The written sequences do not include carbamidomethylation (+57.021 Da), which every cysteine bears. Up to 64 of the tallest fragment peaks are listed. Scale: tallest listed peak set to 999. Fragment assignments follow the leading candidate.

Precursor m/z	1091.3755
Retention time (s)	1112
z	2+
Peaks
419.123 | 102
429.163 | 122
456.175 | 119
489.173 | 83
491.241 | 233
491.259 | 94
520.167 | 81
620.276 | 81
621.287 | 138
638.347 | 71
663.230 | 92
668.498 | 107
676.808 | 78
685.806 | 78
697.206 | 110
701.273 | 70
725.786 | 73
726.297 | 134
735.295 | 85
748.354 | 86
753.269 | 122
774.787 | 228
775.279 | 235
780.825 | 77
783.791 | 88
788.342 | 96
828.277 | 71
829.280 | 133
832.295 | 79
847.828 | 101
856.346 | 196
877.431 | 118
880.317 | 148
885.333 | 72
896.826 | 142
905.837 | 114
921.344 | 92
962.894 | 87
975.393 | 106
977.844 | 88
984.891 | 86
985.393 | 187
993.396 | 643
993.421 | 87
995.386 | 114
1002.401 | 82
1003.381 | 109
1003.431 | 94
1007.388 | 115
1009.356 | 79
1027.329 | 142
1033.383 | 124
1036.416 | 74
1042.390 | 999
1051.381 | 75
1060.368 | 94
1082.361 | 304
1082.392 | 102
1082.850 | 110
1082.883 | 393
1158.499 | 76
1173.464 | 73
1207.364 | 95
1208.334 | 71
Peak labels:
y5: 491.241
y6 +E: 620.276
y8 +EK: 877.431
y10 +S[Phospho]E: 1173.464
y13++ +GHT[Phospho]: 774.787
y14++ +D: 832.295
y15++ +E: 896.826
b7: 828.277
y13-H3PO4++: 725.786
y15-H3PO4++: 847.828
b10-H3PO4: 1207.364
p-H3PO4++: 1042.390
p-H2O++: 1082.361
p-NH3++: 1082.883
ID: [Gln->pyro-Glu]-QYDEDGHT[Phospho]S[Phospho]EEKEGDATK
Confidence: highly likely
Modified residues: cyclisation to pyroglutamate on the N-terminus, phosphorylation on T8 and phosphorylation on S9; Chemical formula: C82H122N22O44P2; Error: -4.4 ppm; Share of listed intensity explained: 34%; Backbone bonds with an ion: 8 of 17; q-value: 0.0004; Precursor neutral mass: 2180.736 Da; Stretches of unproven order: Q1-D3, G6-H7, S9-E10, E11-K12, G14-K18

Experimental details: Taxon: Homo sapiens. Enzymatic digestion was performed using trypsin. Acquired on autoflex.